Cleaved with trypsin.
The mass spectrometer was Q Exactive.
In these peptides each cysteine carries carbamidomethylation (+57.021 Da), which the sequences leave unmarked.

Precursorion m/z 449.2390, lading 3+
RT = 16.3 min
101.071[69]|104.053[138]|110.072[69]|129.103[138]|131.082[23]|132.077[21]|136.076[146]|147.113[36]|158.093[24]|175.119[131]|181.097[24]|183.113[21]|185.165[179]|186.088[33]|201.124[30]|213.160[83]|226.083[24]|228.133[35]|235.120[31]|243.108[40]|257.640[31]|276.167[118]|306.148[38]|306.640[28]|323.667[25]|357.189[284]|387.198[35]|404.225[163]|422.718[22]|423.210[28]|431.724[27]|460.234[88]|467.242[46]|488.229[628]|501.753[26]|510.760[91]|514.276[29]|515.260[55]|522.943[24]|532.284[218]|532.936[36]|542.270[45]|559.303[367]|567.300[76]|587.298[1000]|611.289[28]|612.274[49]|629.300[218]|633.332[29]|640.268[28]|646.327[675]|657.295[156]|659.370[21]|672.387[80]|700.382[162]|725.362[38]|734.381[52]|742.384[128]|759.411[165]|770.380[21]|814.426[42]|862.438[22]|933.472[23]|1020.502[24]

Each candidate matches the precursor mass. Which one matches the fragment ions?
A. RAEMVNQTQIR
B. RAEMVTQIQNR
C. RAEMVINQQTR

The answer is C, RAEMVINQQTR. b and y ions matched to peaks: 5 for A, 5 for B and 12 for C.

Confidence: confident
Peak labels: 175.119 (y1) | 276.167 (y2) | 404.225 (y3) | 532.284 (y4) | 646.327 (y5) | 323.667 (y5^2+) | 759.411 (y6) | 357.189 (b3) | 488.229 (b4) | 587.298 (b5) | 700.382 (b6) | 814.426 (b7) | 158.093 (y1-NH3) | 387.198 (y3-NH3) | 514.276 (y4-H2O) | 515.260 (y4-NH3) | 257.640 (y4-H2O^2+) | 629.300 (y5-NH3) | 742.384 (y6-NH3) | 460.234 (a4) | 559.303 (a5) | 672.387 (a6) | 185.165 (internal-VI-CO) | 213.160 (internal-VI) | 228.133 (internal-IN) | 243.108 (internal-NQ) | 101.071 (immonium Q) | 104.053 (immonium M)